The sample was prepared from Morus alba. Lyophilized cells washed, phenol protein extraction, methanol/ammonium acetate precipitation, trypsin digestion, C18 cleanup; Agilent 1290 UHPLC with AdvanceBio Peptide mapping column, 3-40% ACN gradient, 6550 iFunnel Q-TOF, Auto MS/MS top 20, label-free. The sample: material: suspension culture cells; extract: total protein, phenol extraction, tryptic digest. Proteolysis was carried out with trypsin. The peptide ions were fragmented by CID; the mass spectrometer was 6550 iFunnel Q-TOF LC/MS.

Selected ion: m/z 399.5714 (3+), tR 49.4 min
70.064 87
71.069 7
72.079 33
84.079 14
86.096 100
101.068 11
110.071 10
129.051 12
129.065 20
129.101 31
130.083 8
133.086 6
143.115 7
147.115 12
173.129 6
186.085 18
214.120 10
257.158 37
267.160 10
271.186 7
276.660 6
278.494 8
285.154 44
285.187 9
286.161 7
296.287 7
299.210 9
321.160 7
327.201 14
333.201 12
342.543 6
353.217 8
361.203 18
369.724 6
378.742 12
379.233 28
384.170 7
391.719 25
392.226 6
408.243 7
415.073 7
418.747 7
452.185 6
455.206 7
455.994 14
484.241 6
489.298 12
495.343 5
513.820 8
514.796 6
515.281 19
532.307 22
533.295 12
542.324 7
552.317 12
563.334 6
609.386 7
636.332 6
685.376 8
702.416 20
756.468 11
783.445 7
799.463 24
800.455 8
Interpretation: AGGVLPGIK(carb)VDK 90%
Calculated monoisotopic mass: 1195.6925 Da
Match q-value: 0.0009
From protein: Fructose-bisphosphate aldolase (L484_013807, W9R450)
Protein positions: 95-106
Neutral mass: 1195.692 Da
Order not shown by the fragments: V10-D11
Labelled peaks: 147.12 is y1; 361.20 is y3; 532.31 is y4; 702.42 is y6; 799.46 is y7; 563.33 is y11 2+; 129.07 is b2; 186.09 is b3; 285.15 is b4; 552.32 is b7; 418.75 is b9 2+; 129.10 is y1-H2O; 515.28 is y4-NH3; 685.38 is y6-NH3; 391.72 is y7-NH3 2+; 257.16 is a4; 214.12 is internal GGV; 327.20 is internal GGVL; 70.06 is imm P; 72.08 is imm V; 84.08 is imm K-NH3; 86.10 is imm L/I